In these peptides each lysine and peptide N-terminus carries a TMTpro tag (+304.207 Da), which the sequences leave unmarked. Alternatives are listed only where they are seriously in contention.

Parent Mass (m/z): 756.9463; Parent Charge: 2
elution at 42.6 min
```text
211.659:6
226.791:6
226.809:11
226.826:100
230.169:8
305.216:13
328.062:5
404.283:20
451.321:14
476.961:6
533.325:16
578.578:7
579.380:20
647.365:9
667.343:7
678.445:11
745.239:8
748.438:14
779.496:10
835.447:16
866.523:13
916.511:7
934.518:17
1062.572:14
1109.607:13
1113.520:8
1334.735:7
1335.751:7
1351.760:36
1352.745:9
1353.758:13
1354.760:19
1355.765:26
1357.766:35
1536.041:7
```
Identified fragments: 451.321 -> y1, 579.380 -> y2, 678.445 -> y3, 779.496 -> y4, 866.523 -> y5, 1109.607 -> y7, 404.283 -> b1, 533.325 -> b2, 647.365 -> b3, 835.447 -> b5, 934.518 -> b6, 1062.572 -> b7, 916.511 -> b6-H2O, 748.438 -> precursor-NH3(2+), 305.216 -> cleaved tag
What it could be:
  VENSTVQK (near certain, 99%)
Modifications: only the fixed ones; Elemental formula: C53[13C]14H115N13[15N]4O21; Calculated monoisotopic mass: 1511.8805 Da; Mass error: -1.6 ppm; Bond coverage: 7 of 7; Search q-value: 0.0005; Source protein: DUF4423 domain-containing protein (Bd3720, Q6MH41); Order not fixed by the main ion series: none

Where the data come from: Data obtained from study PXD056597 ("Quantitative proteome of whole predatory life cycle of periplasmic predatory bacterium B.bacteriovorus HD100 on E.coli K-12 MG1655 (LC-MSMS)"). Organism of origin: Bdellovibrio bacteriovorus HD100. Sample conditions: strain: HD100 and K-12 MG1655; material: cell pellet; genotype: wild type; medium: Ca/HEPES buffer. The enzyme used for digestion was trypsin. Mass spectrometer: Orbitrap Fusion Lumos.